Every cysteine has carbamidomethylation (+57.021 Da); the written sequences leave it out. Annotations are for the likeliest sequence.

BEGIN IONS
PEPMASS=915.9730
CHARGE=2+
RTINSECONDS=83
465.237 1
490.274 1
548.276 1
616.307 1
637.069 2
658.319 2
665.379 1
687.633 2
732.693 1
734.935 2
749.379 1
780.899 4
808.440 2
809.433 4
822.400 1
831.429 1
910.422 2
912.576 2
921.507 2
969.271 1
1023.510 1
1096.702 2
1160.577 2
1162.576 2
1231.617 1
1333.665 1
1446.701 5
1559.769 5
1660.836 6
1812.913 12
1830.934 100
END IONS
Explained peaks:
910.42 y7
1023.51 y8 +I
1160.58 y9 +H
1231.62 y10 +A
616.31 y10^2+
1446.70 y12 +NT
1559.77 y13 +I
1660.84 y14 +T
808.44 b8
921.51 b9 +I
658.32 y11-NH3^2+
822.40 y14-NH3^2+
1830.93 precursor
Assignment: GITINTAHIEYETVNR
Match confidence: 0.90
PTMs: none
Calculated monoisotopic mass: 1829.9272 Da
Mass error: +2.3 ppm
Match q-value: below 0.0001
From protein: Elongation factor Tu (tuf, A0A3M7TJ53)
Protein positions: 60-75
Taxon: Chryseobacterium nematophagum
Order taken from the database: G1-I2, N5-T6, E10-R16

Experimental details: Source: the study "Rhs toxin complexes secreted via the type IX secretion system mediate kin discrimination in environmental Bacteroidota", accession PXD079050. Sample from Chryseobacterium nematophagum. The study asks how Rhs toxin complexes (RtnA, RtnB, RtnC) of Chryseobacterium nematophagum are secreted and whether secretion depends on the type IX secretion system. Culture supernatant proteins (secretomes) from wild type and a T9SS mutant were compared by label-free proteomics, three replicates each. Conditions of this sample: material: culture supernatant (secreted proteins); genotype: wild type; time: overnight culture; extract: TCA precipitation. Protease used: trypsin. Acquisition was done on timsTOF HT.